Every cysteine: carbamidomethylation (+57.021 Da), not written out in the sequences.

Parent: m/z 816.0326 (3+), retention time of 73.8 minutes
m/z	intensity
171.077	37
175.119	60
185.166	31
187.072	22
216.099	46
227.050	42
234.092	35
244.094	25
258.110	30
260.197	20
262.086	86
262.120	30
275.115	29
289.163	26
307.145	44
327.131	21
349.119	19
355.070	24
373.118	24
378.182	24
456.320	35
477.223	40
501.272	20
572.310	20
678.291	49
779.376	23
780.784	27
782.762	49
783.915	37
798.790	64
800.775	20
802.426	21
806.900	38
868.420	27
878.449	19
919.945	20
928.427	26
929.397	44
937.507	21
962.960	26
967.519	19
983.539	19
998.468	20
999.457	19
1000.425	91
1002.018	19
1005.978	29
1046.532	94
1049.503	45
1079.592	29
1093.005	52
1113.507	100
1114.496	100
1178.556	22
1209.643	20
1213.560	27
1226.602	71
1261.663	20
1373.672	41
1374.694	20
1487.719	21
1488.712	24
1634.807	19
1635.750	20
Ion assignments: {"307.145": "y2", "378.182": "y3", "678.291": "y6", "929.397": "y8", "1000.425": "y9", "1113.507": "y10", "1226.602": "y11", "1373.672": "y12", "1487.719": "y13", "868.420": "y15^2", "1005.978": "y18^2", "1049.503": "y19^2", "1093.005": "y20^2", "262.086": "b2", "349.119": "b3", "234.092": "a2", "258.110": "internal DAA", "1488.712": "y13 M+1"}
Top hit: TCSSSSTTFNFLLANHNDAACK
Confidence: firm, 99%
Chemical formula: C101H156N30O37S2
Precursor error: +2.9 ppm
Matched intensity: 37%
Bonds covered: 13 of 21
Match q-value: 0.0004
Organism: Chlamydomonas reinhardtii
Measured neutral mass: 2445.076 Da

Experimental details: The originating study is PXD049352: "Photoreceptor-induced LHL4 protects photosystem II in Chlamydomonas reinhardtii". Taxonomy: Chlamydomonas reinhardtii. The study examines how the LHC-like protein LHL4, induced by UV-B and blue light photoreceptor signalling in Chlamydomonas reinhardtii, protects photosystem II under light stress. Crosslinking mass spectrometry was applied to LHL4-containing blue native gel bands from thylakoids to map its interaction with monomeric photosystem II core complexes. Digestion enzyme: trypsin. Mass spectrometer: Orbitrap Exploris 480.